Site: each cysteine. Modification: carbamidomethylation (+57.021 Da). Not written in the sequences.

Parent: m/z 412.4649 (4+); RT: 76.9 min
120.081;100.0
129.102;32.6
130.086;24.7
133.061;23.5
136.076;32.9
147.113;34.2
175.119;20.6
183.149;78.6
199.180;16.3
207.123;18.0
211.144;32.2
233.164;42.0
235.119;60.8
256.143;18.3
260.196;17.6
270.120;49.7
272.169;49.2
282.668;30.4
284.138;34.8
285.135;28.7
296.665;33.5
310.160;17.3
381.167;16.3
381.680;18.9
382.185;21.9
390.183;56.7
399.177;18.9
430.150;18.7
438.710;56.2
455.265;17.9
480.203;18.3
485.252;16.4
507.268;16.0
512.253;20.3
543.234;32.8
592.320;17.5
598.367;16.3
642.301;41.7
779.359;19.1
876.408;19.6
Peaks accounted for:
immonium F	120.08
y4++	272.17
y1	147.11
y1-H2O	129.10
b2	285.14
y1-NH3	130.09
b6++	382.19
b4	512.25
b3	399.18
y2	260.20
b3-H2O	381.17
What it could be:
* HFNINHFGHPWLK (near certain)
PTMs: none; Formula: C80H107N23O16; Precursor error: +2.4 ppm; Intensity explained: 29%; Bonds covered: 7 of 12; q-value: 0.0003; Protein match: Dermatan-sulfate epimerase (DSE, Q9UL01); Location: 279-291; Order taken from the database: H1-F2, N5-H6, F7-H9, P10-W11

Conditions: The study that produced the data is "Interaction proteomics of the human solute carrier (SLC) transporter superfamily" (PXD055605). Sample source (organism): Homo sapiens. Conditions of this sample: strain: HEK 293 Jump In T-REx; material: cells; genotype: overexpression of strep-HA-tagged SLC15A3; treatment: doxycycline induction; dose: 1 µg/mL doxycycline; time: 24 h induction; medium: high-glucose DMEM with 10% FBS; extract: StrepTactin affinity purification. The enzyme used for digestion was trypsin. Acquisition details: instrument Q Exactive, fragmentation HCD.